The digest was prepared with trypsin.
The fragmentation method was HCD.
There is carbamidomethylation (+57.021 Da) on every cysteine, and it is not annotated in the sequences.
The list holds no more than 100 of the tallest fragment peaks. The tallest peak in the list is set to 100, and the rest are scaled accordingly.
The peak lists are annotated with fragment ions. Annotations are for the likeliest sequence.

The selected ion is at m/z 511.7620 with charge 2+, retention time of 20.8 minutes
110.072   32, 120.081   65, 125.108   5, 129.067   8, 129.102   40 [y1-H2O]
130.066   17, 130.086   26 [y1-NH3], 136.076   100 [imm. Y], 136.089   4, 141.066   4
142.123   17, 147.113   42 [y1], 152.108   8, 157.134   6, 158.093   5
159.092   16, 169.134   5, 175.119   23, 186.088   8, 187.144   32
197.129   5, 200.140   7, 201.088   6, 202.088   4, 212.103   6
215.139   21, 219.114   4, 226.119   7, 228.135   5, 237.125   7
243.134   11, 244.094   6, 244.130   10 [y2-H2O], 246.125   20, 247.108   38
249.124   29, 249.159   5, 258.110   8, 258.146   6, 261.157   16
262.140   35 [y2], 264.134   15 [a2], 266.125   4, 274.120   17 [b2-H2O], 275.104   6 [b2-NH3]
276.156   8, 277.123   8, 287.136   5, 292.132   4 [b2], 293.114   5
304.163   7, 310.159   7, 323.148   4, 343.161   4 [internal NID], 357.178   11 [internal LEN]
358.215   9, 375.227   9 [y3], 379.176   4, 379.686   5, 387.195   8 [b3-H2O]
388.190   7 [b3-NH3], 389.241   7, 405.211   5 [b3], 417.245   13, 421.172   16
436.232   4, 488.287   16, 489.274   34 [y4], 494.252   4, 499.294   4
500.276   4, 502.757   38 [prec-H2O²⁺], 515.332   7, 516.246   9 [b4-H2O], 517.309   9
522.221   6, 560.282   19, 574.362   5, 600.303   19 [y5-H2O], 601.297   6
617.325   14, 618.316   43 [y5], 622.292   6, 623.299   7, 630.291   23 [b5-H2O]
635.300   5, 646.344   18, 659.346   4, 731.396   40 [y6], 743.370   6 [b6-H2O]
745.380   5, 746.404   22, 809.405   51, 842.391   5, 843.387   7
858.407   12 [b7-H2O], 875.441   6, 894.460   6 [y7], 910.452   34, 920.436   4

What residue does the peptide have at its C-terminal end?
Lysine, K.

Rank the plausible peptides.
QYLENIDK
ID confidence: 99%

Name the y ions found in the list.
y1, y2, y3, y4, y5, y6 and y7.

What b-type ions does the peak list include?
b2 and b3.

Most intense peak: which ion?
mz=136.076; ion=imm. Y; description=the immonium ion of tyrosine

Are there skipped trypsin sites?
Zero missed sites.